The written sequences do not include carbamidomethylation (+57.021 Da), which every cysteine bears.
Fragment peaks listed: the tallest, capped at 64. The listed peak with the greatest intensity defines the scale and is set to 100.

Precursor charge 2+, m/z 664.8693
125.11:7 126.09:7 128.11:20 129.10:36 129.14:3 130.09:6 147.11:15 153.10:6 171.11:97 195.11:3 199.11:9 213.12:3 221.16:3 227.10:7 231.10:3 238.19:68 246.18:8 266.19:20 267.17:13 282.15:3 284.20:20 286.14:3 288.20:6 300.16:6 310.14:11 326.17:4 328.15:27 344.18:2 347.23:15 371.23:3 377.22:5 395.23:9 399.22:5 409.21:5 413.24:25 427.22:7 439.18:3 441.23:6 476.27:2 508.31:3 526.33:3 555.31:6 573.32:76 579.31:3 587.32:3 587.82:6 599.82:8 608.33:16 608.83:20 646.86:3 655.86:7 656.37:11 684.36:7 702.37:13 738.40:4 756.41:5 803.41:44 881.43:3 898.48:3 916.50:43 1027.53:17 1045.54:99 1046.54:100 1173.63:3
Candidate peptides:
1. [+42.0106]-IKELTEPETVK, leaning, 80%
2. IK[+42.0106]ELTEPETVK, doubtful, 10%
Observed mass: 1327.724 Da
Labelled peaks under the best match: y1 at 147.11; y2 at 246.18; y3 at 347.23; y4 at 476.27; y5 at 573.32; y6 at 702.37; y7 at 803.41; y8 at 916.50; y9 at 1045.54; y10 at 1173.63; y10^2 at 587.32; b2 at 284.20; b3 at 413.24; b4 at 526.33; b6 at 756.41; y1-H2O at 129.10; y1-NH3 at 130.09; y5-H2O at 555.31; y6-H2O at 684.36; y9-H2O at 1027.53; b2-H2O at 266.19; b2-NH3 at 267.17; b3-H2O at 395.23; b4-H2O at 508.31; b6-H2O at 738.40; a1 at 128.11; precursor-H2O^2 at 655.86; internal EP-CO at 199.11; internal EP at 227.10; internal TE at 231.10; internal TEP-H2O at 310.14; internal ELT-H2O at 326.17; internal TEP at 328.15; internal ELT at 344.18; internal KEL at 371.23; internal PETV at 427.22; internal LTEP at 441.23; y9 M+1 at 1046.54

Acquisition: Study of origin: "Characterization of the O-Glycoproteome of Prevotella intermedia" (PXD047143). The specimen is from Prevotella intermedia ATCC 25611 = DSM 20706. Conditions of this sample: strain: ATCC 25611. The proteins underwent trypsin digestion. Spectra from Orbitrap Fusion Lumos.